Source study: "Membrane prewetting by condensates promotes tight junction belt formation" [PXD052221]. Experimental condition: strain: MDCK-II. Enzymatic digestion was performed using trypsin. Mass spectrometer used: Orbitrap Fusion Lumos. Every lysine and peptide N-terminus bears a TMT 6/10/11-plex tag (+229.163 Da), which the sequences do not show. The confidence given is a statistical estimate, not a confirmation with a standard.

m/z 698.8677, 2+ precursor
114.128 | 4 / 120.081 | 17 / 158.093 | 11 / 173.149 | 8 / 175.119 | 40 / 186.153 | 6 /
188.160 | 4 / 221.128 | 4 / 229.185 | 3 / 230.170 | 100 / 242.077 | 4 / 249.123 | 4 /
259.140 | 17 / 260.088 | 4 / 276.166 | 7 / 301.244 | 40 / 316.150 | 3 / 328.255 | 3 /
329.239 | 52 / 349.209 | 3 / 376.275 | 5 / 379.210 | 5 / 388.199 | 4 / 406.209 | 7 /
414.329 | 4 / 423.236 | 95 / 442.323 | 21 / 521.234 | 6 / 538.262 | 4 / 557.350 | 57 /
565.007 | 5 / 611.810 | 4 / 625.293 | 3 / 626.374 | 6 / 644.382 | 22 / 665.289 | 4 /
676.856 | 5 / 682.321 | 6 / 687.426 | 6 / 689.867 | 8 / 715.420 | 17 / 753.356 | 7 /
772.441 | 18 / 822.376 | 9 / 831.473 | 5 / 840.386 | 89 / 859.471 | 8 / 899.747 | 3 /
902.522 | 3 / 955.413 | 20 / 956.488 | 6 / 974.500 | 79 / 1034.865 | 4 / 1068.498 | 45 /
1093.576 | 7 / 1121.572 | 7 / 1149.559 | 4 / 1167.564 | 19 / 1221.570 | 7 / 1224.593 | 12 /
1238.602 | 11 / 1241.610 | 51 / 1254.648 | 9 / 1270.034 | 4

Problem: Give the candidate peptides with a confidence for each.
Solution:
  VLDSAGSDFTR (secure)

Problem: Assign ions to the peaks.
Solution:
120.081: Imm-F
158.093: y1-NH3
175.119: y1
221.128: int FT-CO
230.170: cleaved tag
242.077: int GSD-H2O
249.123: int FT
259.140: y2-NH3
260.088: int GSD
276.166: y2
301.244: a1
316.150: int LDS
329.239: b1
406.209: y3-NH3
414.329: a2
423.236: y3
442.323: b2
521.234: y4-NH3
538.262: y4
557.350: b3
625.293: y5
626.374: b4-H2O
644.382: b4
665.289: y6-NH3
682.321: y6
687.426: a5
689.867: parent-H2O++
715.420: b5
753.356: y7
772.441: b6
822.376: y8-H2O
831.473: a7
840.386: y8
859.471: b7
955.413: y9
956.488: b8-H2O
974.500: b8
1068.498: y10
1093.576: a9
1121.572: b9